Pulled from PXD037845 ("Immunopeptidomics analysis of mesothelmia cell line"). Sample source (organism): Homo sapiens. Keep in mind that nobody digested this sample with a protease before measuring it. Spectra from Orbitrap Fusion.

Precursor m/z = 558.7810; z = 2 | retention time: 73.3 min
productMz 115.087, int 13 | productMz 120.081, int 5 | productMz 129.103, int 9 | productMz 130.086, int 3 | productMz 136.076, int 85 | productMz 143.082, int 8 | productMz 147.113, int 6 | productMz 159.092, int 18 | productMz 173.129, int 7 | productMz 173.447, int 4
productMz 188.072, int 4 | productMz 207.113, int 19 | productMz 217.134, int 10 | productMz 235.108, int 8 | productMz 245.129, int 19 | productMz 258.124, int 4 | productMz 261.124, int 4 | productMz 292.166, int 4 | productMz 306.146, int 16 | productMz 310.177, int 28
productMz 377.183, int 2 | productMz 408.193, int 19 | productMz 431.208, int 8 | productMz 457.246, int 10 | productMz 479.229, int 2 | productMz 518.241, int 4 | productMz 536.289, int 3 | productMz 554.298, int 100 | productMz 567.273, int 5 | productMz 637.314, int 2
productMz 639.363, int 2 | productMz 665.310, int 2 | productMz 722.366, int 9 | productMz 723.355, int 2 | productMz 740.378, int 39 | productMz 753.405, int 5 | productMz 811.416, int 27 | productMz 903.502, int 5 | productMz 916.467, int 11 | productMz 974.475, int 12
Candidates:
  AAYAWPFYK: 0.99
Modified residues: none
Explained intensity: 89%
Cleavages seen: 7 of 8
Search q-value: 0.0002
Measured neutral mass: 1115.547 Da
Order taken from the database: none
Labelled peaks:
productMz 115.087, int 13, label a2 | productMz 120.081, int 5, label imm(F) | productMz 129.103, int 9, label y1-H2O | productMz 130.086, int 3, label y1-NH3 | productMz 136.076, int 85, label imm(Y) | productMz 143.082, int 8, label b2 | productMz 147.113, int 6, label y1 | productMz 159.092, int 18, label imm(W) | productMz 173.129, int 7, label n/a | productMz 173.447, int 4, label n/a
productMz 188.072, int 4, label n/a | productMz 207.113, int 19, label AY-CO internal | productMz 217.134, int 10, label PF-CO internal | productMz 235.108, int 8, label AY internal | productMz 245.129, int 19, label PF internal | productMz 258.124, int 4, label AW internal | productMz 261.124, int 4, label n/a | productMz 292.166, int 4, label y2-H2O | productMz 306.146, int 16, label b3 | productMz 310.177, int 28, label y2
productMz 377.183, int 2, label b4 | productMz 408.193, int 19, label PFY internal | productMz 431.208, int 8, label WPF internal | productMz 457.246, int 10, label y3 | productMz 479.229, int 2, label y7-NH3++ | productMz 518.241, int 4, label YAWP internal | productMz 536.289, int 3, label y4-H2O | productMz 554.298, int 100, label y4 | productMz 567.273, int 5, label n/a | productMz 637.314, int 2, label n/a
productMz 639.363, int 2, label n/a | productMz 665.310, int 2, label n/a | productMz 722.366, int 9, label n/a | productMz 723.355, int 2, label y5-NH3 | productMz 740.378, int 39, label y5 | productMz 753.405, int 5, label n/a | productMz 811.416, int 27, label y6 | productMz 903.502, int 5, label n/a | productMz 916.467, int 11, label n/a | productMz 974.475, int 12, label y7